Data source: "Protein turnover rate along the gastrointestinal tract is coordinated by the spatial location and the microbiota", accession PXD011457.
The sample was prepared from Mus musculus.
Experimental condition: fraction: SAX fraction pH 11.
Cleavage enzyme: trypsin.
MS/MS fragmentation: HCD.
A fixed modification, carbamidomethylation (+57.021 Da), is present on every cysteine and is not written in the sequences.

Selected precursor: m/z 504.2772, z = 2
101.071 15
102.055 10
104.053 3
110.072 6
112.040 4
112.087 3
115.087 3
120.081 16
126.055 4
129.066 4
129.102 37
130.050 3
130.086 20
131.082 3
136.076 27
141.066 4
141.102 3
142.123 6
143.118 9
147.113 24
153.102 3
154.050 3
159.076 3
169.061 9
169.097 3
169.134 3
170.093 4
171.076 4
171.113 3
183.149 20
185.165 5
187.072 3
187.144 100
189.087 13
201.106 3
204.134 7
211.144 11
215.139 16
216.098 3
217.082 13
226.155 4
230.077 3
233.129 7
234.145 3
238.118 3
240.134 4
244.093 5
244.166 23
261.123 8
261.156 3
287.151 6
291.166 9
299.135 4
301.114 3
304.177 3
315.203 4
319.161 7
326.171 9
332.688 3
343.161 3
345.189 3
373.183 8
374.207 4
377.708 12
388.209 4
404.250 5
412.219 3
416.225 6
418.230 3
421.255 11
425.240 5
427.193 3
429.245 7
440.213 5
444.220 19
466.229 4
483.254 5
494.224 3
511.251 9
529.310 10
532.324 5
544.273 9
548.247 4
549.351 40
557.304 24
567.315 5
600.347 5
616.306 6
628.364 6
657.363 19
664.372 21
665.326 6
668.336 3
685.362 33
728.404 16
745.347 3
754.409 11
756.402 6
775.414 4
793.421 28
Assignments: 147.113 -> y1 +K; 549.351 -> y4 +FRV; 664.372 -> y5 +D; 793.421 -> y6 +E; 215.139 -> b2 +TL; 129.102 -> y1-H2O; 130.086 -> y1-NH3; 532.324 -> y4-NH3; 775.414 -> y6-H2O; 388.209 -> y6-H2O^2; 326.171 -> b3-H2O; 745.347 -> b6-NH3; 373.183 -> b6-NH3^2; 187.144 -> a2; 548.247 -> int EDFR; 102.055 -> immonium E; 112.087 -> immonium R-NH3; 120.081 -> immonium F
Leading candidate: TLEDFRVK [90%]
Formula: C45H74N12O14
Precursor mass error: -4.9 ppm
Explained intensity: 38%
Backbone bonds with an ion: 4 of 7
Source protein: Endoplasmic reticulum-Golgi intermediate compartment protein 3 (Ergic3, Q9CQE7)
Likely also present: RSEALAGAPLDNAPK, charge 3, m/z 503.94; its peaks: 244.166 -> y2; 315.203 -> y3; 429.245 -> y4; 444.220 -> b4; 544.273 -> y5; 557.304 -> b5; 685.362 -> b7; 754.409 -> y7; 756.402 -> b8